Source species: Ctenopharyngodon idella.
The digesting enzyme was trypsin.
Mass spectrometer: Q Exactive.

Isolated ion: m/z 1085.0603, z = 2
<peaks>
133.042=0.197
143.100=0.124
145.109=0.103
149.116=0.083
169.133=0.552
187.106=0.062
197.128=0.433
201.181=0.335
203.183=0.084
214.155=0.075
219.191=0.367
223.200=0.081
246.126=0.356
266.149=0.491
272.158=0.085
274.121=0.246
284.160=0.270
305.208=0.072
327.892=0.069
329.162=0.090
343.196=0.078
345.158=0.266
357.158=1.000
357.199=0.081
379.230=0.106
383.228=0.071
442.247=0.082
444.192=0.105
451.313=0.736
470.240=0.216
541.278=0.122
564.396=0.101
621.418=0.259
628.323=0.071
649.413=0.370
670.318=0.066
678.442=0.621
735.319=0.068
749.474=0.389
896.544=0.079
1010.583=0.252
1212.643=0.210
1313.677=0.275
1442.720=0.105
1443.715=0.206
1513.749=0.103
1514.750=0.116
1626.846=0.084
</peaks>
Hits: {"VSPVC[Carbamidomethyl]LAETSDNFAGGLK[iTRAQ8plex]": 0.99}
Elemental formula: C87[13C]7H153N24[15N]O31S; Theoretical neutral mass: 2168.1090 Da; Explained intensity: 59%; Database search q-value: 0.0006; Protein's organism: Ctenopharyngodon idella; Order taken from the database: V1-S2, S10-D11
Ions assigned: int(PVC[Carbamidomethyl]) (357.158), y1 (451.313), y4 (678.442), b3-H2O (266.149), y5 (749.474), y10 (1313.677), b3 (284.160), int(C[Carbamidomethyl]LA) (345.158), y3 (621.418), y7 (1010.583), int(PVC[Carbamidomethyl]L) (470.240), y9 (1212.643), imm(C(cam)) (133.042), int(PVC[Carbamidomethyl]LA) (541.278), y12 13C (1514.750), y11 (1442.720), y12 (1513.749), y2 (564.396), y13 (1626.846), y6 (896.544), cleaved tag (305.208), b4 (383.228), int(PVC[Carbamidomethyl]LAE) (670.318), b2 (187.106)